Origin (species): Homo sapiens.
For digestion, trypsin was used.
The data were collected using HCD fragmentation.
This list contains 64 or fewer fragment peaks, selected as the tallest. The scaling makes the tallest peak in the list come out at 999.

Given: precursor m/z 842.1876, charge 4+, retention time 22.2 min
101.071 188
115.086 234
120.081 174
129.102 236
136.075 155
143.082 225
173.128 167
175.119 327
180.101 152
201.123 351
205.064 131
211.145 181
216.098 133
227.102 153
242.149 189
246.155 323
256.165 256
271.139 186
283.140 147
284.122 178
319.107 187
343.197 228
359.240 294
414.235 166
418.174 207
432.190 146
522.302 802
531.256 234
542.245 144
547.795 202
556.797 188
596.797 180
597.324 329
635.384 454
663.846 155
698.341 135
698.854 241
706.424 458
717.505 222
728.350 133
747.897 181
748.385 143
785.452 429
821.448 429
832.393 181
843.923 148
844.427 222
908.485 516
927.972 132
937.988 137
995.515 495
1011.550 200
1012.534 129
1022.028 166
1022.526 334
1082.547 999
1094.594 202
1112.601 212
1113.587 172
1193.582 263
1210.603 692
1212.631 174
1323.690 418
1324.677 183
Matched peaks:
175.119  y1 +R
246.155  y2 +A
359.240  y3 +L
522.302  y4 +Y
635.384  y5 +I
706.424  y6 +A
821.448  y7 +D
908.485  y8 +S
995.515  y9 +S
1082.547  y10 +S
1210.603  y11 +Q
1323.690  y12 +L
143.082  b2 +AA
256.165  b3 +L
343.197  b4 +S
414.235  b5 +A
785.452  b9
1011.550  b11 +PE
1112.601  b12 +T
556.797  b12²⁺
663.846  b14²⁺ +VD
1022.028  b21²⁺
1193.582  y11-NH3
596.797  y11-H2O²⁺
1094.594  b12-H2O
547.795  b12-H2O²⁺
597.324  b13-H2O²⁺
698.854  b15-NH3²⁺
747.897  b16-H2O²⁺
748.385  b16-NH3²⁺
115.086  a2
173.128  internal-LS-CO
201.123  internal-LS
205.064  internal-M(ox)G
216.098  internal-QS
227.102  internal-PE
242.149  internal-LQ
271.139  internal-GNV
319.107  internal-M(ox)GN
418.174  internal-M(ox)GNV
432.190  internal-IM(ox)GN
542.245  internal-PETVD
101.071  imm. Q
136.075  imm. Y
1022.526  b21²⁺ M+1
Top candidate: AALSAGKVSPETVDSVIM(ox)GNVLQSSSDAIYLAR
Chance of being right: 99%
Modifications: oxidation on M18; Calculated mass: 3364.7184 Da; Error: +0.8 ppm; Protein: 3-ketoacyl-CoA thiolase, mitochondrial (ACAA2, P42765); Location: 39-71; Protein's organism: Homo sapiens; Order not shown by the fragments: G6-S9, P10-E11, V13-D14, S15-V21